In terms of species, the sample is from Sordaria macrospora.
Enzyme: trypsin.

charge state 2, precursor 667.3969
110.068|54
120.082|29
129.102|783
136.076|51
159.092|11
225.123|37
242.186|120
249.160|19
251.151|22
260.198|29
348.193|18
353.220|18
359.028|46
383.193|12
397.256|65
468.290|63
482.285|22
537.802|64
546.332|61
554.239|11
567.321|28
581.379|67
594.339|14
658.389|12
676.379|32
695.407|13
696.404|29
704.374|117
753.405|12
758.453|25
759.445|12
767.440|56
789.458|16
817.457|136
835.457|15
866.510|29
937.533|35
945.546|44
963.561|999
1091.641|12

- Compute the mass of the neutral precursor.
  1332.779 Da, the result of (m/z minus 1.00728) times 2.

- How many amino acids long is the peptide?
  12 residues in total.

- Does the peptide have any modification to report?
  Yes; acetylation on the N-terminus.

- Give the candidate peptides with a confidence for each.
  1) [Acetyl]-SLKPVADLAHLK 99%

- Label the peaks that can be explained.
  imm H at 110.07, y1-H2O at 129.10, b2-H2O at 225.12, y2-H2O at 242.19, int(HL) at 251.15, y2 at 260.20, b3-H2O at 353.22, int(PVAD) at 383.19, y3 at 397.26, b4 at 468.29, y9^2 at 482.29, b10^2 at 537.80, y10^2 at 546.33, y5 at 581.38, b11^2 at 594.34, parent-H2O^2 at 658.39, y6 at 696.40, b7 at 753.41, y7 at 767.44, b8 at 866.51, b9 at 937.53, y9-H2O at 945.55, y9 at 963.56, y10 at 1091.64

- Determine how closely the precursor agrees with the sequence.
  Calculated m/z 667.3955 implies an error of +2.0 ppm.

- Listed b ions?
  b4, b7, b8, b9, b10 and b11.